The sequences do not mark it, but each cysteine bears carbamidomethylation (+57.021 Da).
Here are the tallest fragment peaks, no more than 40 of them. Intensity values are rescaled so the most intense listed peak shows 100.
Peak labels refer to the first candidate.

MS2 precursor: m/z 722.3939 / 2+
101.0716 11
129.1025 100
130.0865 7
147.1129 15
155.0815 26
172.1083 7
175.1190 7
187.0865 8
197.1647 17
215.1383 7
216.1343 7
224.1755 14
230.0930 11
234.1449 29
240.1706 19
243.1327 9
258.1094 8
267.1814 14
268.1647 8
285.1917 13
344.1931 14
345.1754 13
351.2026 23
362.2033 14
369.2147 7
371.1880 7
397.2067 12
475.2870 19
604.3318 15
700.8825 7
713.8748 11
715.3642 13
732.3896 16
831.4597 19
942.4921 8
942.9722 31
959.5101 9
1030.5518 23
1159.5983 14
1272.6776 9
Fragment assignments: 129.10 y1-H2O+; 234.14 y2+; 1030.55 y9+; 831.46 y7+; 475.29 y4+; 732.39 y6+; 147.11 y1+; 604.33 y5+; 1159.60 y10+; 267.18 b2-H2O+; 344.19 y3-H2O+; 362.20 y3+; 285.19 b2+; 345.18 y3-NH3+; 715.36 y6-NH3+; 397.21 b3-NH3+; 713.87 parent-NH3++; 101.07 Imm-Q; 243.13 int. LE; 959.51 y8+; 1272.68 y11+; 268.16 b2-NH3+; 942.49 y8-NH3+; 258.11 int. QE; 172.11 b1+; 216.13 y2-H2O+; 130.09 y1-NH3+; 215.14 int. LE-CO
Best candidate: (+43.01)-KLEAQVQELQSK
Assignment confidence: 99%
Lower-ranked matches: none
Theoretical neutral mass: 1442.7729 Da
Error: +0.2 ppm
Intensity explained: 72%
Precursor neutral mass: 1442.773 Da
Residues whose order the peaks leave open: none

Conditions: Sample species: Homo sapiens. Experimental condition: material: lung tissue; clinical group: lung squamous cell carcinoma tumor; method: label-free LC-MS/MS, Q Exactive, basic reversed-phase fractionation; fraction: bRPLC fraction 08. Peptides were produced with trypsin as the protease. Precursor fragmentation: HCD.